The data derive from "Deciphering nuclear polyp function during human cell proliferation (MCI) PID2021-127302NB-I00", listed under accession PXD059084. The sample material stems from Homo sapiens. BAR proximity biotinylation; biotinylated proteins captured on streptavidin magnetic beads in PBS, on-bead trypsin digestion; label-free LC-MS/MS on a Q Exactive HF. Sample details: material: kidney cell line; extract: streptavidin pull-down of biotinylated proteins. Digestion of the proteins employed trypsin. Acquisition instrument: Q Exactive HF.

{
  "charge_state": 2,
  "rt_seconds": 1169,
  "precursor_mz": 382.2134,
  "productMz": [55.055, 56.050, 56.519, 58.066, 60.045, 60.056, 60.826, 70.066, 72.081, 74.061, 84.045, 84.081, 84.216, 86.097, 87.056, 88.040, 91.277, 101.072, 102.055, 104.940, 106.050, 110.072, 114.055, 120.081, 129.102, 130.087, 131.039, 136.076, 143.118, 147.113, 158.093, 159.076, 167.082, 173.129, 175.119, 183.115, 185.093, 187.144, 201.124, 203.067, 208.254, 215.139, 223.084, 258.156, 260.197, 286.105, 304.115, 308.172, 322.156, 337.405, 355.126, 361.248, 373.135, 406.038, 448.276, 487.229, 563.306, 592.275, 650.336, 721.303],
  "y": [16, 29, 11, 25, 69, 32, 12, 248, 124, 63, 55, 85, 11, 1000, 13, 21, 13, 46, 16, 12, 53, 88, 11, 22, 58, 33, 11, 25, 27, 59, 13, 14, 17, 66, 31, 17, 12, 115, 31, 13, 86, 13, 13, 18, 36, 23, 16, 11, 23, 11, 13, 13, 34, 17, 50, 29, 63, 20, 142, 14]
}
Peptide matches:
1) LSDSTLK (confidence 0.98)
Molecular formula: C32H58N8O13
Bonds covered: 6 of 6
Neutral mass: 762.412 Da
Residues whose order the peaks leave open: none
Peak labels: 60.045 imm S | 74.061 imm T | 84.081 imm K-NH3 | 86.097 imm L/I | 88.040 imm D | 129.102 y1-H2O | 130.087 y1-NH3 | 147.113 y1 | 173.129 a2 | 183.115 b2-H2O | 187.144 internal TL-CO | 201.124 b2 | 203.067 internal SD | 215.139 internal TL | 260.197 y2 | 286.105 internal DST-H2O | 304.115 internal DST | 361.248 y3 | 448.276 y4 | 563.306 y5 | 650.336 y6